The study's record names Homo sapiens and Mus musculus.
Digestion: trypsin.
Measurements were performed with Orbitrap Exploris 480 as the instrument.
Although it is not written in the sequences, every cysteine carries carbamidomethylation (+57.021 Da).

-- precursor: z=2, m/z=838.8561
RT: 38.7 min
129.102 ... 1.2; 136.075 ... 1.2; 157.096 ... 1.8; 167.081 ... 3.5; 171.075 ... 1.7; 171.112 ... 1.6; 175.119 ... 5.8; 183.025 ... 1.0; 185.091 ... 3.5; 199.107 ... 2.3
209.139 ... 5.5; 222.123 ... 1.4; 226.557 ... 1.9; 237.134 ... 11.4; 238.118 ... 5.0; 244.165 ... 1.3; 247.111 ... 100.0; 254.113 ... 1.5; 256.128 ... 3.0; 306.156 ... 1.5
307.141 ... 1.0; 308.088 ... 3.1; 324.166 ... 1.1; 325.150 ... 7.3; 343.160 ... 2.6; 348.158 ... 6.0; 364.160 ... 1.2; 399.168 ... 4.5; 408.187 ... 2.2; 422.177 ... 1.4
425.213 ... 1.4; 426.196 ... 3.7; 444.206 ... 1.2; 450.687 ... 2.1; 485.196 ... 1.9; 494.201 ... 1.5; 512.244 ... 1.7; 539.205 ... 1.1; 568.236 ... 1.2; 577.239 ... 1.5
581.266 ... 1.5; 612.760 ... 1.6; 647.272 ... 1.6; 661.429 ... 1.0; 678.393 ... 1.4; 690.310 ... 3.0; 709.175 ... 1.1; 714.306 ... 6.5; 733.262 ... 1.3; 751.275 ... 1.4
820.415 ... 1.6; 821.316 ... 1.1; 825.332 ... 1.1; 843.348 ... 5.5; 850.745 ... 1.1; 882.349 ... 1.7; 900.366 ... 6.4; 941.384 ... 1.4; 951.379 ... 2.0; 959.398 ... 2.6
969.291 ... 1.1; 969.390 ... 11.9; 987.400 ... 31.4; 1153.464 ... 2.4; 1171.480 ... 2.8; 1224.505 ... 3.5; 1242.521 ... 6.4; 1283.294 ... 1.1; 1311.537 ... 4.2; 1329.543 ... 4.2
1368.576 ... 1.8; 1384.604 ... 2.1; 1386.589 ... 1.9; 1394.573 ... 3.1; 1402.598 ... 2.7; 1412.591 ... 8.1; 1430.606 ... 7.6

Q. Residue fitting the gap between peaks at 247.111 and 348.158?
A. Delta = 101.047; match: threonine (T) (residue mass 101.048).

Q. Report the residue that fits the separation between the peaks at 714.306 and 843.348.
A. The gap amounts to 129.042; the matching residue is glutamate (E) at residue mass 129.043.

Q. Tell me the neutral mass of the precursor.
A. 1675.698 Da, from (m/z − 1.00728) × 2.

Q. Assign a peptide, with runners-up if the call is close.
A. HVSTSSDEGSPSASTPM
Assignment confidence: almost certain, 99%
Other contenders: n/a

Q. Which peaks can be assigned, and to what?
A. 157.096: SP-CO internal, 167.081: SP-H2O internal, 171.112: TP-CO internal, 185.091: SP internal, 199.107: TP internal, 209.139: a(2), 237.134: b(2), 238.118: PSA-H2O internal, 247.111: y(2), 256.128: PSA internal, 306.156: b(3)-H2O, 324.166: b(3), 343.160: SPSA internal, 348.158: y(3), 422.177: b(8)^2, 425.213: b(4), 444.206: PSAST internal, 450.687: b(9)^2, 485.196: b(10)-H2O^2, 494.201: b(10)^2, 512.244: b(5), 577.239: b(12)-H2O^2, 581.266: b(6)-H2O, 612.760: b(13)-H2O^2, 690.310: y(7), 714.306: b(7), 825.332: b(8)-H2O, 843.348: b(8), 882.349: b(9)-H2O, 900.366: b(9), 959.398: a(10), 969.390: b(10)-H2O, 987.400: b(10), 1153.464: b(12)-H2O, 1171.480: b(12), 1224.505: b(13)-H2O, 1242.521: b(13), 1311.537: b(14)-H2O, 1329.543: b(14), 1402.598: a(15), 1412.591: b(15)-H2O, 1430.606: b(15)